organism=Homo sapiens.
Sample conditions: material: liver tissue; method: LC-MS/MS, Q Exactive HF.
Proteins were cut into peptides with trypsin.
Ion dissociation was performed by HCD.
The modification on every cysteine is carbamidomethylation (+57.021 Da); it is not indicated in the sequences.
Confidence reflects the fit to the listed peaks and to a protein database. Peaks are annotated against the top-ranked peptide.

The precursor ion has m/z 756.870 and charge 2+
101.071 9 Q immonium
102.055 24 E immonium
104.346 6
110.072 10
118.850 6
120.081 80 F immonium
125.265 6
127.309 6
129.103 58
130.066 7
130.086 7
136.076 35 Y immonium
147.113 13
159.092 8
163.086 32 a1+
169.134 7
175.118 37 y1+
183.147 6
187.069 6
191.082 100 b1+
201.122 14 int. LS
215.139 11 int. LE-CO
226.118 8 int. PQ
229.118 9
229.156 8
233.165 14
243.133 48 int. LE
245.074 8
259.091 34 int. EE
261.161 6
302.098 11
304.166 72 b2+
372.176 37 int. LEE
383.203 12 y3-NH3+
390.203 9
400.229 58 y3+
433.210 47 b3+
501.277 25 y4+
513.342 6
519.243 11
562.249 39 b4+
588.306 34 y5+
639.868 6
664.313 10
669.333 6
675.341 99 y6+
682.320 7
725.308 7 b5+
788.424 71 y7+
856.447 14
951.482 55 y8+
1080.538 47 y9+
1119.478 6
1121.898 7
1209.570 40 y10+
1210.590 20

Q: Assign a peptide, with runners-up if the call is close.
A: (carb)-FLEEYLSSTPQR (confident)